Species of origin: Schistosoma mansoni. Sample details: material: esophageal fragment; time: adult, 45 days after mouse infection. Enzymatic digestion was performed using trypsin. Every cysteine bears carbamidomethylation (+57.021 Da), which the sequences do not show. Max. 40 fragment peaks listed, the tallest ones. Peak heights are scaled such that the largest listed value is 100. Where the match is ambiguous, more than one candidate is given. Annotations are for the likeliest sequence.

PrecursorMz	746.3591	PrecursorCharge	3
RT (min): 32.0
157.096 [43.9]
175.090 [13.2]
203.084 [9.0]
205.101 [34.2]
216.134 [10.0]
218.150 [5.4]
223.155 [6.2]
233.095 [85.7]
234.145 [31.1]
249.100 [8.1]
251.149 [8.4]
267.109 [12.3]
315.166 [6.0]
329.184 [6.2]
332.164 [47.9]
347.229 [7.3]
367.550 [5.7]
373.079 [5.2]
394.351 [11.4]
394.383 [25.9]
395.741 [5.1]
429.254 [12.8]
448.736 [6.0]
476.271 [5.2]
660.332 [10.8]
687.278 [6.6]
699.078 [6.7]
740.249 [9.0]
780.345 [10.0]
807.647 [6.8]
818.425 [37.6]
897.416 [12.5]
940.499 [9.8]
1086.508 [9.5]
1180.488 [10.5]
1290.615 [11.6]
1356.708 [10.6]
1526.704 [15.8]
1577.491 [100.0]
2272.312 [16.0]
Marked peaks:
- 234.145: y2 +SK
- 347.229: y3 +L
- 476.271: y4 +E
- 940.499: y9
- 233.095: b2 +TM
- 332.164: b3 +V
- 216.134: y2-18
- 205.101: a2
Candidates, best first: {"TMVIHENEDDLGRGGHELSK": "fairly high, 90%"}
Modified residues: none; Elemental formula: C92H149N29O34S; Monoisotopic mass: 2236.0542 Da; Precursor mass error: +0.5 ppm; Explained intensity: 33%; Bonds covered: 6 of 19; Order not fixed by the main ion series: T1-M2, I4-L11, G12-H16, S19-K20